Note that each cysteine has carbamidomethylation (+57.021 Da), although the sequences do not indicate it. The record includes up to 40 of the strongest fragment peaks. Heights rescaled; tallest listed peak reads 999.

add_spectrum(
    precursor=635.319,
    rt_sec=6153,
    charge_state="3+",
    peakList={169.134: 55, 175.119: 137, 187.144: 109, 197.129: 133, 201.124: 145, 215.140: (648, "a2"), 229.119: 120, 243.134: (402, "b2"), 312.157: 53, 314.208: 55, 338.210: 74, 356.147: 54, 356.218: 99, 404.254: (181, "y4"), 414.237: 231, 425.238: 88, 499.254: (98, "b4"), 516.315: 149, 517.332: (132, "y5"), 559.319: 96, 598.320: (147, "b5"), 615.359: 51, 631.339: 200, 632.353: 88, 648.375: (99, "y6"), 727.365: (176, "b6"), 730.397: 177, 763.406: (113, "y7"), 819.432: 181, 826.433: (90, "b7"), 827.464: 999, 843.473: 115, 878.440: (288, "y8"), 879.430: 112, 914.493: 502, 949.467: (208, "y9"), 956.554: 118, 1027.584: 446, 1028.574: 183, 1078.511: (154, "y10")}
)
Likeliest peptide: IEQQVEVEADDMISAVK (0.99)
Modified residues: none
Elemental formula: C80H134N20O31S
Intensity explained: 36%
Bonds covered: 11 of 16
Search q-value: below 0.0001
Neutral mass: 1902.935 Da
Order taken from the database: I1-E2, S14-K17

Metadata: Origin (species): Mus musculus. Sample details: strain: F9; tumor type: teratocarcinoma; extract: membrane-enriched fraction. The protein sample was treated with trypsin for digestion. Mass spectrometer: Q Exactive. Fragmentation method: HCD.